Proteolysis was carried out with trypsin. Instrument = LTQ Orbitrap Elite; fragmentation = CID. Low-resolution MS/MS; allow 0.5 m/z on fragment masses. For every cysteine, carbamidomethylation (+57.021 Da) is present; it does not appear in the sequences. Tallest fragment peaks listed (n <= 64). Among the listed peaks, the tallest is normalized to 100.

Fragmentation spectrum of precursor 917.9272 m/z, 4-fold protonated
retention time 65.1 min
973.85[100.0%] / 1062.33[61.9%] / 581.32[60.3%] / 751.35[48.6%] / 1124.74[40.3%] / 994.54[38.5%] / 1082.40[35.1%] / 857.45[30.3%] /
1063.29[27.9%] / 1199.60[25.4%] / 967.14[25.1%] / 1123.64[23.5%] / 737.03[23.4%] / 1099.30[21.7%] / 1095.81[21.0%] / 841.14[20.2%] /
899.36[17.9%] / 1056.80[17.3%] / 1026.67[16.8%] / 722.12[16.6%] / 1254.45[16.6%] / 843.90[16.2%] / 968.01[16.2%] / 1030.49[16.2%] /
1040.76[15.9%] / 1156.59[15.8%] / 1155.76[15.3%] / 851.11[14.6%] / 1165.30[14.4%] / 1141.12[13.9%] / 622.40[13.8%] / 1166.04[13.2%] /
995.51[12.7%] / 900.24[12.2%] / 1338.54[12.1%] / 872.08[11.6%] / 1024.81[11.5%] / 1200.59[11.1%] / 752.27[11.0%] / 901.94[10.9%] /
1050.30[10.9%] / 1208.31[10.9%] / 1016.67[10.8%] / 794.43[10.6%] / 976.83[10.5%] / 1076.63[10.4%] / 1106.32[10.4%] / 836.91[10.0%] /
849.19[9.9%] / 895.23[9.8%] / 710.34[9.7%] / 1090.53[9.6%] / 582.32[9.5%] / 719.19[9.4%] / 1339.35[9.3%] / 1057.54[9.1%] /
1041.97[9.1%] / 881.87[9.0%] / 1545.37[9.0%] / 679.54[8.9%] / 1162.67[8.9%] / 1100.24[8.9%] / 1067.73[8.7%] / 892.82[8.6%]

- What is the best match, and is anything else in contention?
  #1 ANISVHEPRQPQDIDTMFTFSMEGNNQPTAHR (prob. 0.99)

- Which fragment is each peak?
    581.32 y5+
  582.32 y5+ 13C
  622.40 b6+
  679.54 b12++
  737.03 b13++
  751.35 b7+
  752.27 b7+ 13C
  851.11 b15++
  901.94 b16++
  967.14 b17++
  973.85 y25+++
  994.54 y9+
  995.51 y9+ 13C
  1016.67 y26+++
  1040.76 b18++
  1062.33 y27+++
  1082.40 b19-H2O++ or b19-NH3++
  1099.30 y19++
  1123.64 y10+
  1156.59 y20++
  1208.31 b21++
  1254.45 y11+

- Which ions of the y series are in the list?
  y5, y9, y10, y11, y19, y20, y25, y26 and y27.

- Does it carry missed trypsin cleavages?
  1, C-terminal to R9.